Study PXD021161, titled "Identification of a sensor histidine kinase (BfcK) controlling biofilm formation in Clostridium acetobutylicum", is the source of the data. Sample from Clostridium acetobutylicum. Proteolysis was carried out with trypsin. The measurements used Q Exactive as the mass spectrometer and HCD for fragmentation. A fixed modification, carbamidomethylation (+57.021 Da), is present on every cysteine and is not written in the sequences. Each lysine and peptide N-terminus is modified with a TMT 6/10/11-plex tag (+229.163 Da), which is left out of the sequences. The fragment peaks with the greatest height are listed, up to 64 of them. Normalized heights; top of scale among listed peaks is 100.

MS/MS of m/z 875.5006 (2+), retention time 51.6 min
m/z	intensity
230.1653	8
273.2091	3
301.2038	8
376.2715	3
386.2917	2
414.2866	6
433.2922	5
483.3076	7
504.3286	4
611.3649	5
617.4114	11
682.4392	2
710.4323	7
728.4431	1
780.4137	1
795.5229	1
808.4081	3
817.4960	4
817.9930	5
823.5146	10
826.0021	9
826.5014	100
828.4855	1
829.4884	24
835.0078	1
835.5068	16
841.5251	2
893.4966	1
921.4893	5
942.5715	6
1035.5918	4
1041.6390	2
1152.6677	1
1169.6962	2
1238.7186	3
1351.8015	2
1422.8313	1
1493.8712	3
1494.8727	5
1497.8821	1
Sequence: AIS(ph)QVIPDLAGK
Confidence: 0.99
PTMs: phosphorylation on S3
Chemical formula: C70[13C]8H135N16[15N]2O24P
Calculated monoisotopic mass: 1748.9843 Da
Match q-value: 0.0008
Protein match: Glyceraldehyde-3-phosphate dehydrogenase (gap, O52631)
Fragment matches:
ion	m/z
tag ion	230.1653
a1	273.2091
b1	301.2038
y1	376.2715
a2	386.2917
b2	414.2866
y2	433.2922
b3-H3PO4	483.3076
y3	504.3286
b4-H3PO4	611.3649
y4	617.4114
b5-H3PO4	710.4323
a5	780.4137
b5	808.4081
b6-H3PO4	823.5146
precursor-H3PO4^2+	826.5014
y6	829.4884
a6	893.4966
b6	921.4893
y7	942.5715
b8-H3PO4	1035.5918
y8	1041.6390
y9-NH3	1152.6677
y9	1169.6962
y10-H3PO4	1238.7186
y11-H3PO4	1351.8015